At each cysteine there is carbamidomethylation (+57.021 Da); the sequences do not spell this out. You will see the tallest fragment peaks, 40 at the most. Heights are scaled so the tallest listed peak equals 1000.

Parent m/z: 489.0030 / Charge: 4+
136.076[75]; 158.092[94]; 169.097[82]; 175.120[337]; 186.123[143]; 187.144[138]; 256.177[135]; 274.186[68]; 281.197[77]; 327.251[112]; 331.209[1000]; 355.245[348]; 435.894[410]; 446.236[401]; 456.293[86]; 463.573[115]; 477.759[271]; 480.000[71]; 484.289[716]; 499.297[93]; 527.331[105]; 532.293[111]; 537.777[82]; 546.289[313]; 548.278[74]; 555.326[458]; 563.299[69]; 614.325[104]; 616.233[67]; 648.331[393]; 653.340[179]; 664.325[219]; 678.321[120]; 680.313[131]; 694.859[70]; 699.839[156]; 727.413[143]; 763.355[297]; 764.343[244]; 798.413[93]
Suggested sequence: RVVEAAGDRHVDTTDGVR
Estimated confidence: 99%
Modifications: none
Formula: C79H133N29O29
Monoisotopic mass: 1951.9824 Da
Precursor error: +0.3 ppm
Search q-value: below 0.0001
Measured neutral mass: 1951.983 Da
Peak annotations: y3 331.209; b4 484.289; b5 555.326; b12+++ 435.894; y4 446.236; y6 648.331; b3 355.245; y1 175.120; b10++ 546.289; y7 763.355; b9++ 477.759; y12++ 664.325; b12++ 653.340; y13++ 699.839; b2 256.177; a3 327.251; a5 527.331; y1-NH3 158.092; b8 798.413; a4 456.293; b10-NH3++ 537.777; b13-H2O++ 694.859; y2 274.186

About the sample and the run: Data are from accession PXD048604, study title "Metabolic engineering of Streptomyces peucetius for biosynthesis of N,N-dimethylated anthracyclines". Sample from Streptomyces peucetius subsp. caesius. The protease used was trypsin. Mass spectrometer: Q Exactive HF. Fragmentation method: HCD.